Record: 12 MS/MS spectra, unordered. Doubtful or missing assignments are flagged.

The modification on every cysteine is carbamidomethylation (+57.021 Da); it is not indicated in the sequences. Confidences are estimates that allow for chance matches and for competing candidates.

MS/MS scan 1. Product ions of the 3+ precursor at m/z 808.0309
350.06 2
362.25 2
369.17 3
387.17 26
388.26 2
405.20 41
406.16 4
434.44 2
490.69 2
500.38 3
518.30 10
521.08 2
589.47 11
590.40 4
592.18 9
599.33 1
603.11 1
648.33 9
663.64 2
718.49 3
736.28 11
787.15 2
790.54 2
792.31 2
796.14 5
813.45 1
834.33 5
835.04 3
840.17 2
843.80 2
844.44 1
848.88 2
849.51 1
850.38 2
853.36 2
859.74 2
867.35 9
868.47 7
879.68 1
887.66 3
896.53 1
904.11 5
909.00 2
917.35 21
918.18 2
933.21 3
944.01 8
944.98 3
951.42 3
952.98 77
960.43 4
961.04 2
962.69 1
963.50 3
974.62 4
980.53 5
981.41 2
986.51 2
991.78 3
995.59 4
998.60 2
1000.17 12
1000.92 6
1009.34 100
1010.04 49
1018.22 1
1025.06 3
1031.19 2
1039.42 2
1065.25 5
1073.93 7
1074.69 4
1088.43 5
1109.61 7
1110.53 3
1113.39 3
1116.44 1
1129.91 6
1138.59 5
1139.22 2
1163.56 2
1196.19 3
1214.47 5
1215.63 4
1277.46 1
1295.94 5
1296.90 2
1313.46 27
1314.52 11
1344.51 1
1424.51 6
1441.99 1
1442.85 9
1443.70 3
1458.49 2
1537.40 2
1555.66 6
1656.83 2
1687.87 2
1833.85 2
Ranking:
1. FVDLGADS(+79.97)LDTVEIMM(+15.99)ALEEK, 0.95
Backbone bonds with an ion: 13 of 20; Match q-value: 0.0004; Observed mass: 2421.071 Da
Ions assigned: y3 = 405.20 | y4 = 518.30 | y5 = 589.47 | y6 = 736.28 | y7 = 867.35 | y9 = 1109.61 | y17(2+) = 974.62 | y18(2+) = 1031.19 | y19(2+) = 1088.43 | b3 = 362.25 | b10 = 1113.39 | b11 = 1214.47 | b12 = 1313.46 | b13 = 1442.85 | b14 = 1555.66 | b16 = 1833.85 | b16(2+) = 917.35 | b17(2+) = 952.98 | b18(2+) = 1009.34 | b19(2+) = 1073.93 | y3-H2O = 387.17 | y8-NH3 = 963.50 | b11-H3PO4 = 1116.44 | b12-H2O(2+) = 648.33 | b15-H2O(2+) = 835.04 | b17-H3PO4(2+) = 904.11 | b17-H2O(2+) = 944.01 | b18-H3PO4(2+) = 960.43 | b19-H3PO4(2+) = 1025.06 | y3-H2O 13C = 388.26 | y3 13C = 406.16 | y5 13C = 590.40 | y9 13C = 1110.53 | b12 13C = 1314.52 | b13 13C = 1443.70

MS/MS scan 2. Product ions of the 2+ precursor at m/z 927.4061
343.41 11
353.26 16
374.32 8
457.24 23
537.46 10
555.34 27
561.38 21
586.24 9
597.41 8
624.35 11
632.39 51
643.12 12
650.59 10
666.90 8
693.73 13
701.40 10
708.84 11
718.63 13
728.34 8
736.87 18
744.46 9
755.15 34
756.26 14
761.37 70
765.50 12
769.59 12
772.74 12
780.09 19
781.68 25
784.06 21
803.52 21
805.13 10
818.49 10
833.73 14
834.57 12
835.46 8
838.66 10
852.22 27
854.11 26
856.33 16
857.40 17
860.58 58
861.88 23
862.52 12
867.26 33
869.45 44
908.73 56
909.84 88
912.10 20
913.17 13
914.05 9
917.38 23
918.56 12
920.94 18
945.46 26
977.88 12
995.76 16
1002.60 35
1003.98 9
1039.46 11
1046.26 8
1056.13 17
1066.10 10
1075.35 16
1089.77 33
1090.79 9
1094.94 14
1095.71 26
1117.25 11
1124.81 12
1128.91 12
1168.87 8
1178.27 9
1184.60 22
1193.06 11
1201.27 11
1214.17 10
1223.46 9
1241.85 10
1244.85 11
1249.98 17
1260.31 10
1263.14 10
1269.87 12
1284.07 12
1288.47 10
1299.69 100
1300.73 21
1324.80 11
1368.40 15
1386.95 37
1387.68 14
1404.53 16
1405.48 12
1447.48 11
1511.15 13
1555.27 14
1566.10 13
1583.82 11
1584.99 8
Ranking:
1. S(+79.97)WNSPLSGLAEAEQER, 0.85
2. SWNS(+79.97)PLSGLAEAEQER, 0.15
Backbone bonds with an ion: 8 of 15; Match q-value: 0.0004; Observed mass: 1852.798 Da
Ions assigned (first sequence): y4 = 561.38 | y5 = 632.39 | y6 = 761.37 | y8 = 945.46 | y9 = 1002.60 | y10 = 1089.77 | y12 = 1299.69 | y12(2+) = 650.59 | y13 = 1386.95 | b4 = 555.34 | b6 = 765.50 | y6-NH3 = 744.46 | b4-H3PO4 = 457.24 | b13-H3PO4 = 1324.80 | a5 = 624.35 | y10 13C = 1090.79 | y12 13C = 1300.73

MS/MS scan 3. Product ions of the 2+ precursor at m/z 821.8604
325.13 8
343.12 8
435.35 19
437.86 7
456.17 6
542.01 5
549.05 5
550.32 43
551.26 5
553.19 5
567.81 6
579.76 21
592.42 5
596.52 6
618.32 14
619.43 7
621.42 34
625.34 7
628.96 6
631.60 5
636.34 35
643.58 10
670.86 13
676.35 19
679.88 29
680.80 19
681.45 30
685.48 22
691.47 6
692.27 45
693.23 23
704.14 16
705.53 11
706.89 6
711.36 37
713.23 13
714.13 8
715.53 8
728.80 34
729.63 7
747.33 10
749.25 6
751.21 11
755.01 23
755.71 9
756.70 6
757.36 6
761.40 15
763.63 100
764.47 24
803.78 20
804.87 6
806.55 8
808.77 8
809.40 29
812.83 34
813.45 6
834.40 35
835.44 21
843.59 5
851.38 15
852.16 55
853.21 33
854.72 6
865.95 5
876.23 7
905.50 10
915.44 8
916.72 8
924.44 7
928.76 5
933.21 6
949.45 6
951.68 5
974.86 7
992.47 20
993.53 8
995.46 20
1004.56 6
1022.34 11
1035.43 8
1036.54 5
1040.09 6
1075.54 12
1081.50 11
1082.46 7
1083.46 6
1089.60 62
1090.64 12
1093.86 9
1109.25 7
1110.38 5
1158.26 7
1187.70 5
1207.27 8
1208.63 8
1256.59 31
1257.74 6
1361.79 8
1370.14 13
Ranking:
1. DASLS(+79.97)PSAAAAADLM(+15.99)R, 0.99
Backbone bonds with an ion: 12 of 15; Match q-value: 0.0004; Observed mass: 1641.706 Da
Ions assigned: y3 = 435.35 | y4 = 550.32 | y5 = 621.42 | y6 = 692.27 | y7 = 763.63 | y8 = 834.40 | y9 = 905.50 | y10 = 992.47 | y11 = 1089.60 | y12 = 1256.59 | y12(2+) = 628.96 | y13(2+) = 685.48 | y14(2+) = 728.80 | b8 = 809.40 | b11 = 1022.34 | b13 = 1208.63 | y13-H3PO4(2+) = 636.34 | y14-H3PO4(2+) = 679.88 | b5-H3PO4 = 456.17 | b6-H3PO4 = 553.19 | b8-H3PO4 = 711.36 | b11-H3PO4 = 924.44 | b11-H2O = 1004.56 | b12-H3PO4 = 995.46 | b12-H2O = 1075.54 | precursor-H2O(2+) = 812.83 | y4 13C = 551.26 | y6 13C = 693.23 | y7 13C = 764.47 | y8 13C = 835.44 | y10 13C = 993.53 | y11 13C = 1090.64 | y12 13C = 1257.74

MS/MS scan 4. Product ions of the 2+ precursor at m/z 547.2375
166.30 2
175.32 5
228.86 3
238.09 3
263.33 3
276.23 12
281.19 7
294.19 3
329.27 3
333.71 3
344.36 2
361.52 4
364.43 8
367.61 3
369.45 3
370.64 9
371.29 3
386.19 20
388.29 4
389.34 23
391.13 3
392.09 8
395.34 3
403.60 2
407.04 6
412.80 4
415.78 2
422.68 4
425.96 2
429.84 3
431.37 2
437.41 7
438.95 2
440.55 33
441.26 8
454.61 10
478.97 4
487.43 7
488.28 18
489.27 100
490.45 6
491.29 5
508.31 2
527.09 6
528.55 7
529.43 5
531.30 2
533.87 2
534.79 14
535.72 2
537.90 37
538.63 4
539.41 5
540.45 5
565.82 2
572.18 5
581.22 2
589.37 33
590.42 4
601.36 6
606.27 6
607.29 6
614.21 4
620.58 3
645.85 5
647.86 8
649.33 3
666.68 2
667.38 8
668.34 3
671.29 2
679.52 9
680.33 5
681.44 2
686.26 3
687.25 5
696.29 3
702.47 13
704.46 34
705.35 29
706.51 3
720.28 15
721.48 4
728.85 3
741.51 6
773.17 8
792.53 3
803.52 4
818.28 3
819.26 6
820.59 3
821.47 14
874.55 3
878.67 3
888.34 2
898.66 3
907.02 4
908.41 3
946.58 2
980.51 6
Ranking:
1. S(+79.97)GS(+79.97)LTVLTR, 0.99
Backbone bonds with an ion: 5 of 8; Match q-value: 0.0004; Observed mass: 1092.460 Da
Ions assigned: y2 = 276.23 | y3 = 389.34 | y4 = 488.28 | y5 = 589.37 | y6 = 702.47 | b3 = 392.09 | b5 = 606.27 | b7 = 818.28 | y3-H2O = 371.29 | b3-H3PO4 = 294.19 | b5-H3PO4 = 508.31 | b6-H3PO4 = 607.29 | b6-H2O = 687.25 | b7-H3PO4 = 720.28 | b8-H3PO4 = 821.47 | precursor-H2O(2+) = 537.90 | y5 13C = 590.42 | b7-H3PO4 13C = 721.48

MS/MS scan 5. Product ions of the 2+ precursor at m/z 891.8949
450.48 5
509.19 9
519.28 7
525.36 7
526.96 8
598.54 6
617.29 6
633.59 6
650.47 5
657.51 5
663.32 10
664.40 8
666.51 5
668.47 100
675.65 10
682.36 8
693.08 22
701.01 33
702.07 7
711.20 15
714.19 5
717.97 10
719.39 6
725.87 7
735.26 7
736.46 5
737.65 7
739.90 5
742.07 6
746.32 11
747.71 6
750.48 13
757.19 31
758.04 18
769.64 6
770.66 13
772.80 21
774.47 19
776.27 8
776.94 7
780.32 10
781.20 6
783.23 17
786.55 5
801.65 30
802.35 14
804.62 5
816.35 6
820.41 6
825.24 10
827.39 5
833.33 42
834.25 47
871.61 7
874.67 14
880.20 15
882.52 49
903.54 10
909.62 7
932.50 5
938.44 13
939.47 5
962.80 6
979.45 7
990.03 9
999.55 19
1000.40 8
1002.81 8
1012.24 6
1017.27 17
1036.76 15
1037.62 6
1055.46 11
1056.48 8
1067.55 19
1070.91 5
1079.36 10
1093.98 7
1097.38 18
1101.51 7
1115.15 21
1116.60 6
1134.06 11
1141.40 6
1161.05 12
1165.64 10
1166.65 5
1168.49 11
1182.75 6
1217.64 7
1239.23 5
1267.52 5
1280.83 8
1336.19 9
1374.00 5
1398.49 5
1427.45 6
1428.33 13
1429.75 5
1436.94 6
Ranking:
1. M(+15.99)SQSGS(+79.97)LSGALPGGANPR, 0.40
2. M(+15.99)SQSGSLS(+79.97)GALPGGANPR, 0.25
3. M(+15.99)SQS(+79.97)GSLSGALPGGANPR, 0.15
Observed mass: 1781.775 Da
Ions assigned (first sequence): y7 = 668.47 | y10 = 909.62 | y15(2+) = 711.20 | y7-H2O = 650.47 | b8-H3PO4 = 776.27 | b9-H3PO4 = 833.33 | b11-H2O = 1097.38 | precursor-H2O(2+) = 882.52

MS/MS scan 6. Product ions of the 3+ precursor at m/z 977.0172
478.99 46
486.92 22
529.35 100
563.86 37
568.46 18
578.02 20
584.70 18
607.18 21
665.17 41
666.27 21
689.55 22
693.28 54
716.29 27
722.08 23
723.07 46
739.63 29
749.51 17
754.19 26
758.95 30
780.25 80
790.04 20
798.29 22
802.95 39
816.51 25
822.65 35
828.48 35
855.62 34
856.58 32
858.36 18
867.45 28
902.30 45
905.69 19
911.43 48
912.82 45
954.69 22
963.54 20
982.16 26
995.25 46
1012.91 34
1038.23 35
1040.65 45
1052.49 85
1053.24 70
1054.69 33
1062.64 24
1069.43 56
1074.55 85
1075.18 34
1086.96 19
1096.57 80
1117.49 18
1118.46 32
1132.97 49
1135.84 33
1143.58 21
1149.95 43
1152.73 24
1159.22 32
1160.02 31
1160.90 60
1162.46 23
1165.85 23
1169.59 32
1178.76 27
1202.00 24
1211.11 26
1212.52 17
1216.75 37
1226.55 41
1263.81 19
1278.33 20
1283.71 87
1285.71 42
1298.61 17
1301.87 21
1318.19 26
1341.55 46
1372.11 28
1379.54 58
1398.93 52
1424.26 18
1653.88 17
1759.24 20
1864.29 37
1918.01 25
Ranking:
1. FDAM(+15.99)LADGPQGS(+79.97)DDDEDLDSFLDDDD, 0.80
2. FDAM(+15.99)LADGPQGSDDDEDLDS(+79.97)FLDDDD, 0.10
Observed mass: 2928.030 Da
Ions assigned (first sequence): y4 = 478.99 | b6 = 665.17 | b7 = 780.25 | b14(2+) = 758.95 | b15(2+) = 816.51 | b18(2+) = 995.25 | b19(2+) = 1052.49 | b23(2+) = 1283.71 | b25(2+) = 1398.93 | b20-H2O(2+) = 1086.96 | b21(2+) or y10 = 1169.59 | b6 13C = 666.27

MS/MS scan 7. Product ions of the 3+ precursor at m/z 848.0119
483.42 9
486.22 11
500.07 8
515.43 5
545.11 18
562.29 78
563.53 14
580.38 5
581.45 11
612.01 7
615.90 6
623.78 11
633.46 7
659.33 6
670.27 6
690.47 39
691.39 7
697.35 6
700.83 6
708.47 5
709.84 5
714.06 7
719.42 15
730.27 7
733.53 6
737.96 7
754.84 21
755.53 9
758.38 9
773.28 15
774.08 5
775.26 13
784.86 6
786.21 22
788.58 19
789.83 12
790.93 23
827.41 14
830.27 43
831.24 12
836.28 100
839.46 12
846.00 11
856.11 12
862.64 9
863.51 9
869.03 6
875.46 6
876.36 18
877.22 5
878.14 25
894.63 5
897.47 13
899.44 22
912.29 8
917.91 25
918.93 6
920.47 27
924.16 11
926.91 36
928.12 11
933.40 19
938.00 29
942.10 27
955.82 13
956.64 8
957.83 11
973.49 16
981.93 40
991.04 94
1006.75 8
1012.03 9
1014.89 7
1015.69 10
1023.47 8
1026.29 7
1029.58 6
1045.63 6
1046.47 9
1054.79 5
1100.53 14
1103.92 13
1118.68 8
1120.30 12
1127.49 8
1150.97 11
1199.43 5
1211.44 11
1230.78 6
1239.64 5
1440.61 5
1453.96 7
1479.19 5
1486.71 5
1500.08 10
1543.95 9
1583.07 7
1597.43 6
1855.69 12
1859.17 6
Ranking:
1. FSTGGM(+15.99)ASGSGGPTTS(+79.97)GGSATGAPNM(+15.99)GK, 0.50
2. FSTGGM(+15.99)ASGSGGPTT(+79.97)SGGSATGAPNM(+15.99)GK, 0.20
3. FSTGGM(+15.99)ASGSGGPTTSGGS(+79.97)ATGAPNM(+15.99)GK, 0.15
4. FSTGGM(+15.99)ASGSGGPT(+79.97)TSGGSATGAPNM(+15.99)GK, 0.05
Observed mass: 2541.014 Da
Ions assigned (first sequence): y5 = 562.29 | y6 = 633.46 | y7 = 690.47 | y9 = 862.64 | y13(2+) = 615.90 | y20(2+) = 894.63 | y21(2+) = 938.00 | y22(2+) = 973.49 | y25(2+) = 1103.92 | b10 = 899.44 | b14 = 1211.44 | b20(2+) = 876.36 | b21(2+) = 926.91 | b22(2+) = 955.82 | b23(2+) = 991.04 | y12-H2O = 1045.63 | y12-NH3 = 1046.47 | y17-H2O(2+) = 784.86 | b18-H2O(2+) = 788.58 | b20-H3PO4(2+) = 827.41 | b21-H3PO4(2+) = 878.14 | b21-H2O(2+) = 917.91 | b23-H3PO4(2+) = 942.10 | b23-H2O(2+) = 981.93 | y18-H3PO4(2+) or y8-H2O = 773.28

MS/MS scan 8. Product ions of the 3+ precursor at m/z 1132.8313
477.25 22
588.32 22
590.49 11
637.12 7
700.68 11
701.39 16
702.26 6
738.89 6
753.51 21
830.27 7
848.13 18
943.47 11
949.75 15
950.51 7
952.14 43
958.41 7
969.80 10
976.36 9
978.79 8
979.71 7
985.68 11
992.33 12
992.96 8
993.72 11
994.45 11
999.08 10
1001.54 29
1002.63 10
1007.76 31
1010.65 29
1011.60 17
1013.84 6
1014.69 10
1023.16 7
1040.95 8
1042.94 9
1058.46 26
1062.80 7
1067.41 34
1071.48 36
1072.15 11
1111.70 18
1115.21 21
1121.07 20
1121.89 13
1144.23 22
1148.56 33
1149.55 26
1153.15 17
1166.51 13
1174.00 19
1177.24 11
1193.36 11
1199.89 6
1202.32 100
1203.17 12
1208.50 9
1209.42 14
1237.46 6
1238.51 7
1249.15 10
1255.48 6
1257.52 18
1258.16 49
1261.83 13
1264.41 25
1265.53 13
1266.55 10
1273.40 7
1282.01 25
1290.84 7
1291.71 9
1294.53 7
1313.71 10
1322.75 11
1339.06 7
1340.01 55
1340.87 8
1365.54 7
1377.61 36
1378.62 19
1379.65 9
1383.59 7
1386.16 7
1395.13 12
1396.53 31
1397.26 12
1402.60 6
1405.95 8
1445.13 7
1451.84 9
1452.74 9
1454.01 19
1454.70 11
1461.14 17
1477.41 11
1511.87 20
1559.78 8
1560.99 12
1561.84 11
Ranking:
1. EM(+15.99)VDDLFQGGFGAGGTHNAVLSS(+79.97)QEYLSQSR, 0.60
2. EM(+15.99)VDDLFQGGFGAGGTHNAVLS(+79.97)SQEYLSQSR, 0.40
Observed mass: 3395.472 Da
Ions assigned (first sequence): y4 = 477.25 | y5 = 590.49 | y6 = 753.51 | y10 = 1264.41 | y11 = 1377.61 | y12(2+) = 738.89 | y18(2+) = 1007.76 | y19(2+) = 1042.94 | y20(2+) = 1071.48 | y22(2+) = 1174.00 | y23(2+) = 1202.32 | y25(2+) = 1340.01 | y26(2+) = 1396.53 | y27(2+) = 1454.01 | y29(2+) = 1560.99 | b8 = 994.45 | b11 = 1255.48 | b13 = 1383.59 | b21(2+) = 1067.41 | b24(2+) = 1258.16 | b25(2+) = 1322.75 | y10-H3PO4 = 1166.51 | y18-H3PO4(2+) = 958.41 | y23-H3PO4(2+) = 1153.15 | y25-H3PO4(2+) = 1290.84 | b6-H2O = 701.39 | b8-H2O = 976.36 | b11-H2O = 1237.46 | b11-NH3 = 1238.51 | b12-H2O = 1294.53 | b13-H2O = 1365.54 | b19-H2O(2+) = 952.14 | b24-H2O(2+) = 1249.15 | b25-H3PO4(2+) = 1273.40 | b25-H2O(2+) = 1313.71 | y8 or b20(2+) = 1010.65 | b6-H2O 13C = 702.26 | y10 13C = 1265.53

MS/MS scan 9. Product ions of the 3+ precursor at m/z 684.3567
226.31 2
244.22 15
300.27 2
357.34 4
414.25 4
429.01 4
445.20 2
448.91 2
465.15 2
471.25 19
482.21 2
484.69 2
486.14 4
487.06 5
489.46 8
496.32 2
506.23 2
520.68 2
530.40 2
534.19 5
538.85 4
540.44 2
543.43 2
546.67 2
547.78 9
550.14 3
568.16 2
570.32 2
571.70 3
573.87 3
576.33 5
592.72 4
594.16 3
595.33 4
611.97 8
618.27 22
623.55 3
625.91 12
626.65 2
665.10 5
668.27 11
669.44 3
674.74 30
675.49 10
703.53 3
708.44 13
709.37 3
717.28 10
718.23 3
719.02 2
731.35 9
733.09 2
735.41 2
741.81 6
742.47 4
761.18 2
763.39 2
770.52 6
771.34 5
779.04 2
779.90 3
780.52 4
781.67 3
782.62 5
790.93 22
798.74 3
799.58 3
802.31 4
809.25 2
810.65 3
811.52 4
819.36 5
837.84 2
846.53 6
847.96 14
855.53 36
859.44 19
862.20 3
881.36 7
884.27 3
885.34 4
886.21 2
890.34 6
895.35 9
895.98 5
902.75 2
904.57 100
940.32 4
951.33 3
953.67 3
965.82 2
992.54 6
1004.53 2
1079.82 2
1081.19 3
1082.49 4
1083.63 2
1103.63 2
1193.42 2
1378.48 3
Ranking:
1. AT(+79.97)EQPKGTVSLGALFGGLPK, 0.65
2. ATEQPKGT(+79.97)VSLGALFGGLPK, 0.20
3. ATEQPKGTVS(+79.97)LGALFGGLPK, 0.10
Observed mass: 2050.048 Da
Ions assigned (first sequence): y2 = 244.22 | y4 = 414.25 | y5 = 471.25 | y6 = 618.27 | y7 = 731.35 | y9 = 859.44 | y11(2+) = 530.40 | b9 = 992.54 | b15(2+) = 790.93 | b16(2+) = 819.36 | b17(2+) = 847.96 | b18(2+) = 904.57 | b11-H3PO4(2+) = 547.78 | b12-H3PO4(2+) = 576.33 | b13-H3PO4(2+) = 611.97 | b14-H3PO4(2+) = 668.27 | b14-H2O(2+) = 708.44 | b15-H3PO4(2+) = 741.81 | b16-H3PO4(2+) = 770.52 | b18-H3PO4(2+) = 855.53 | b18-H2O(2+) = 895.35 | b6-H2O or b14(2+) = 717.28

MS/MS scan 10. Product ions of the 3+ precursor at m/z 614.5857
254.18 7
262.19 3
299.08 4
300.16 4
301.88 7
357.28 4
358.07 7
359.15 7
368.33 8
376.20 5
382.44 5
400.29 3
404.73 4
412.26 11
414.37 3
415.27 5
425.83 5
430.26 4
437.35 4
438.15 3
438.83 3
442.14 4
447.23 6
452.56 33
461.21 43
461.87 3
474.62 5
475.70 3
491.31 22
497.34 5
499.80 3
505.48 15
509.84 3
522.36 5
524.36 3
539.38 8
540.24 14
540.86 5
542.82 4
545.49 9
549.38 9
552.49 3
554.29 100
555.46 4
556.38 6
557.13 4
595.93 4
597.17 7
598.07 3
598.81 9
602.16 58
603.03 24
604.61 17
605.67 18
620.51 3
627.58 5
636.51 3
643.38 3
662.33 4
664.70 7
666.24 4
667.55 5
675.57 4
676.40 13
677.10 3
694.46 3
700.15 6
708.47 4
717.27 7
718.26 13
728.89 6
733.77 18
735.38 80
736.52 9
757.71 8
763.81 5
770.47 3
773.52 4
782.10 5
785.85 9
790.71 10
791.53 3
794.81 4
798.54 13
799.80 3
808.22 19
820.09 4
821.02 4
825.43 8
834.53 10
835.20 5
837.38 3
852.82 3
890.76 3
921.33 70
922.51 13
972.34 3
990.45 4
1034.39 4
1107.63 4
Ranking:
1. RPSNS(+79.97)GELWDEDNSR, 0.75
2. RPS(+79.97)NSGELWDEDNSR, 0.25
Observed mass: 1840.735 Da
Ions assigned (first sequence): y2 = 262.19 | y3 = 376.20 | y4 = 491.31 | y6 = 735.38 | y8 = 1034.39 | b2 = 254.18 | b7 = 808.22 | b9(2+) = 554.29 | b11(2+) = 676.40 | b12(2+) = 733.77 | b13(2+) = 790.71 | y6-NH3 = 718.26 | b8-H3PO4(2+) = 412.26 | b9-H3PO4(2+) = 505.48 | b9-H2O(2+) = 545.49 | y7(2+) or b8(2+) = 461.21 | b14(2+) or y14-H2O(2+) = 834.53 | y7 or b8 = 921.33 | y6 13C = 736.52

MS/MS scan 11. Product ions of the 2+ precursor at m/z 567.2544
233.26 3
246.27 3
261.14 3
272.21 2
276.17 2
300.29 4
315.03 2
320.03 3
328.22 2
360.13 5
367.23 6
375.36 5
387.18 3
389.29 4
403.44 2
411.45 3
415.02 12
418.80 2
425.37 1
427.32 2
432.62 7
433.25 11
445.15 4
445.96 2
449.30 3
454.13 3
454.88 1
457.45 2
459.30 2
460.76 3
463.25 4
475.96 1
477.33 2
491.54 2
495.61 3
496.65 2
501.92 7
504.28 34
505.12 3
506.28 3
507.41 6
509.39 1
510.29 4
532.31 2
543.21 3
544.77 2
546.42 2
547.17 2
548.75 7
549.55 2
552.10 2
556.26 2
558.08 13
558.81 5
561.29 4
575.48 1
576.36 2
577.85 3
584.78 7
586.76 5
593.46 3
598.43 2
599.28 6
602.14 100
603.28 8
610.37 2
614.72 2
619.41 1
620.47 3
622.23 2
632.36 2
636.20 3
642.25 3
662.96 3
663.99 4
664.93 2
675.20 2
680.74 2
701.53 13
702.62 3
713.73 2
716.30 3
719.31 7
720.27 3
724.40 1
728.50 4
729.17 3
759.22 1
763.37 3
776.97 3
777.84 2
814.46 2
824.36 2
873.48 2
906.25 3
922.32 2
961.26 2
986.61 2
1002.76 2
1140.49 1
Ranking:
1. GDFLVPS(+79.97)YR, 0.99
Backbone bonds with an ion: 2 of 8; Observed mass: 1132.494 Da
Ions assigned: y4 = 602.14 | y5 = 701.53 | b4 = 433.25 | b5 = 532.31 | y4-H3PO4 = 504.28 | y6-H3PO4 = 716.30 | b4-H2O = 415.02 | precursor-H2O(2+) = 558.08 | y5 13C = 702.62

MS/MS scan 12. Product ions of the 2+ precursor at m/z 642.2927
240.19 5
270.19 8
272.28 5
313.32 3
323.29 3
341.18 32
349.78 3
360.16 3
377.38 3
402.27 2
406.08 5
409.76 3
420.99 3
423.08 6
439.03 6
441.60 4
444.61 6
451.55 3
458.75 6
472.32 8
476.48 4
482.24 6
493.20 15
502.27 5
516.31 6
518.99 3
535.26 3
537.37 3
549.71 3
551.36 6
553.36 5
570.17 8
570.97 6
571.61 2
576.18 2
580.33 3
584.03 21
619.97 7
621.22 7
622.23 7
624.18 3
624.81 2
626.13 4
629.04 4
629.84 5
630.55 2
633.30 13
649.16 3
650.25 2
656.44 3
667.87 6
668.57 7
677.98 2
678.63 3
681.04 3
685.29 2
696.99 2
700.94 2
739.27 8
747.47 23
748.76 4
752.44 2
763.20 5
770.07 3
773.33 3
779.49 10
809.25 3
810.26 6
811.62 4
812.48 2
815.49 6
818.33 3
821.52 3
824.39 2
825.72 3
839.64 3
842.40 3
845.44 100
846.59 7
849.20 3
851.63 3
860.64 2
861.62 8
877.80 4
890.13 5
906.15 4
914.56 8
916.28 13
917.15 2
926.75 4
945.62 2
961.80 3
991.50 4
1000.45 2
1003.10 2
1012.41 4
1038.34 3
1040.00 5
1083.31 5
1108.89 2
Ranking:
1. S(+79.97)LSAPVS(+79.97)PLPR, 0.80
2. SLS(+79.97)APVS(+79.97)PLPR, 0.20
Observed mass: 1282.571 Da
Ions assigned (first sequence): y4 = 482.24 | y5 = 649.16 | y7 = 845.44 | y8 = 916.28 | b4 = 439.03 | b9 = 1012.41 | y5-H3PO4 = 551.36 | y7-H3PO4 = 747.47 | y8-H3PO4 = 818.33 | y9-H2O(2+) = 493.20 | b3-H3PO4 = 270.19 | b4-H3PO4 = 341.18 | b4-H2O = 420.99 | b9-H3PO4 = 914.56 | precursor-H2O(2+) = 633.30 | y7 13C = 846.59 | y8 13C = 917.15

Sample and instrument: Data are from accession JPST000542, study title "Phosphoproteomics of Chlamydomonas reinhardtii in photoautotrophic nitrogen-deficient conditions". The study asks which phosphorylation events depend on the kinase TAR1 in Chlamydomonas reinhardtii under photoautotrophic nitrogen-deficient conditions with air containing 5% CO2. Wild type, the tar1-1 mutant and a third line (C1, probably a complemented line) were sampled at 0, 0.5 and 6 h, with four replicates each, for phosphoproteomics. Cleavage enzyme: trypsin. MS instrument: LTQ Orbitrap. Fragments were measured at unit resolution, so match them within 0.5 m/z.